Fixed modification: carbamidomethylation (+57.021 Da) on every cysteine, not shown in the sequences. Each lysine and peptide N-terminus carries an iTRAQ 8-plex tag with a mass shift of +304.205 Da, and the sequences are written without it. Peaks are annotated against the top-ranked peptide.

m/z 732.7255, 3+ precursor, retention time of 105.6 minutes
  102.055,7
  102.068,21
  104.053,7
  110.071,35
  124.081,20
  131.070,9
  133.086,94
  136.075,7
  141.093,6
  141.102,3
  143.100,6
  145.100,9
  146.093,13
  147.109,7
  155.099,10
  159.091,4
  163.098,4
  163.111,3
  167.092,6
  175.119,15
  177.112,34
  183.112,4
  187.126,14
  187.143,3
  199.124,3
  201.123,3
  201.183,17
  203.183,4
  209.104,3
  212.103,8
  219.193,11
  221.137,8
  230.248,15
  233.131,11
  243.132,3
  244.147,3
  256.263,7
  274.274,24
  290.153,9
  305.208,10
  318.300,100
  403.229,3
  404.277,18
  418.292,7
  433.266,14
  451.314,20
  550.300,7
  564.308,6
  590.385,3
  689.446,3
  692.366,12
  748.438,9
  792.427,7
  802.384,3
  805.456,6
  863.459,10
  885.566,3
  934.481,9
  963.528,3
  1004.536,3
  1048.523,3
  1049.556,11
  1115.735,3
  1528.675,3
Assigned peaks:
- y1 +R, 175.119
- y3 +LD, 403.229
- y4 +F, 550.300
- y6 +LE, 792.427
- y7 +A, 863.459
- y9 +SV, 1049.556
- b1 +Q, 433.266
- b2 +M, 564.308
- b3 +Q, 692.366
- b4 +L, 805.456
- b5 +E, 934.481
- b6 +N, 1048.523
- immonium E, 102.055
- immonium M, 104.053
- intact tag, 305.208
Sequence: QMQLENVSVALEFLDR
Confidence: 90%
Next best: none
Elemental formula: C89[13C]7H158N25[15N]O30S; Calculated monoisotopic mass: 2195.1563 Da; Explained intensity: 17%; Cleavages seen: 12 of 15; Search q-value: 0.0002; Observed mass: 2195.155 Da; Residues the ladder does not order: S8-V9, L11-E12, L14-D15

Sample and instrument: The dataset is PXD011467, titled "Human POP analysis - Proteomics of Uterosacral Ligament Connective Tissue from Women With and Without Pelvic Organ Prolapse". Material from Homo sapiens was analysed. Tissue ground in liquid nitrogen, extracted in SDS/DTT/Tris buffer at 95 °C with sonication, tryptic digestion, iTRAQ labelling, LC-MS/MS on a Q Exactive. Experimental condition: material: uterosacral ligament connective tissue. Proteins were proteolysed with trypsin. The mass spectrometer used for acquisition was Q Exactive.